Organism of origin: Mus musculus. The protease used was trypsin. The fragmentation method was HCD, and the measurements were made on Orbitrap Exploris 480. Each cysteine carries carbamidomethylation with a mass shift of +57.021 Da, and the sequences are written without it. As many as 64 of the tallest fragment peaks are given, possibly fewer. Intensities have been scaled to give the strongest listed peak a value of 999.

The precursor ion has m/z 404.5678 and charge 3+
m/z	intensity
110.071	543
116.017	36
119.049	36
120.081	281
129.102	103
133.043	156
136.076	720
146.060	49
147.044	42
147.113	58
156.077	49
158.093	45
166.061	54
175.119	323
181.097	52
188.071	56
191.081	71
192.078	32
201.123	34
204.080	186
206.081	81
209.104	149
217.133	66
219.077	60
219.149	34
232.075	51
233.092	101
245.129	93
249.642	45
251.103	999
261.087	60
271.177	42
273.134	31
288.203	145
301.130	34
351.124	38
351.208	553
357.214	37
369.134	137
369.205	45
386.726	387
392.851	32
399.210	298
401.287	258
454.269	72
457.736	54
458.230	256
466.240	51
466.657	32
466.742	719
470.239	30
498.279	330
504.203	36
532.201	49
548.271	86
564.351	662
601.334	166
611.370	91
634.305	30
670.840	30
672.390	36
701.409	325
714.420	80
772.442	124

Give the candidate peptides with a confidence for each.
1. KDLPFIVSHR: 0.98

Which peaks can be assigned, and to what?
175.119 -> y1+ +R; 399.210 -> y3+ +SH; 498.279 -> y4+ +V; 249.642 -> y4++; 357.214 -> b3+ +KDL; 454.269 -> b4+ +P; 601.334 -> b5+ +F; 714.420 -> b6+ +I; 158.093 -> y1-NH3+; 110.071 -> imm(H); 120.081 -> imm(F)

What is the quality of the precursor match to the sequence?
The calculated m/z comes out at 404.5680, for an error of -0.6 ppm.